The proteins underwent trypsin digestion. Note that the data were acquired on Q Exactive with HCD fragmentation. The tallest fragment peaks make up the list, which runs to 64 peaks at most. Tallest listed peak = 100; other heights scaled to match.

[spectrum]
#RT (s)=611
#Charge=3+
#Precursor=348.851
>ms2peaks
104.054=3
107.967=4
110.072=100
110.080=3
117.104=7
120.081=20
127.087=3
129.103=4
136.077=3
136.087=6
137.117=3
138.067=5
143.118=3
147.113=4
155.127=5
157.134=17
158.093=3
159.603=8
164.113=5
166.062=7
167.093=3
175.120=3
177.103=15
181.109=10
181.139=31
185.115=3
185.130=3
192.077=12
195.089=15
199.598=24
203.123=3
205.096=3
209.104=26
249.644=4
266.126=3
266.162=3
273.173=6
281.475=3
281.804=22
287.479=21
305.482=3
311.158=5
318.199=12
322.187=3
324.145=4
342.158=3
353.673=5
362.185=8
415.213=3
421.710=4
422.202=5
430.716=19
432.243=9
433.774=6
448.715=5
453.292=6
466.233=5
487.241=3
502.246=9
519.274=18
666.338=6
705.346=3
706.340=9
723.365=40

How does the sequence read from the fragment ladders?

Charge 3+ and m/z 348.851 put the neutral mass of the precursor at 1043.531 Da.

We read the y series from the C-terminus, starting from water plus a proton (19.018):
y1 181.139: +162.121 = R(+6.02)
y2 318.199: +137.060 = H
y3 432.243: +114.044 = N
y4 519.274: +87.031 = S
y5 666.338: +147.064 = F
y6 723.365: +57.027 = G
Final y -> MH+: 321.17 = a gap (residues unknown)

b fragments, read from the N-terminus, starting with one proton (1.007):
b2 185.130: +184.123 = possibly A + L/I (order not shown)
b3 322.187: +137.057 = H

Combined: {184.123}HGFSNHR(+6.02). These steps give only the mass of each gap.

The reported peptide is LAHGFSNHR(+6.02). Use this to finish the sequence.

Gap 184.123 -> LA (184.121)
Its calculated mass is 1043.536 Da, and the precursor gives 1043.531.

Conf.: 90%
Interpreted peaks: Imm-H at 110.072, Imm-F at 120.081, a2 at 157.134, y2^2 at 159.603, y1-NH3 at 164.113, internal HG-CO at 167.093, internal GF-CO at 177.103, internal AH-CO at 181.109, y1 at 181.139, b2 at 185.130, internal HG at 195.089, internal GF at 205.096, internal AH at 209.104, internal AHG at 266.126, y7^3 at 287.479, y8^3 at 311.158, y2 at 318.199, b3 at 322.187, internal HGF at 342.158, y6-NH3^2 at 353.673, y6^2 at 362.185, y3-NH3 at 415.213, y7-H2O^2 at 421.710, y7-NH3^2 at 422.202, y7^2 at 430.716, y3 at 432.243, y8^2 at 466.233, y4-NH3 at 502.246, y4 at 519.274, y5 at 666.338, y6-H2O at 705.346, y6-NH3 at 706.340, y6 at 723.365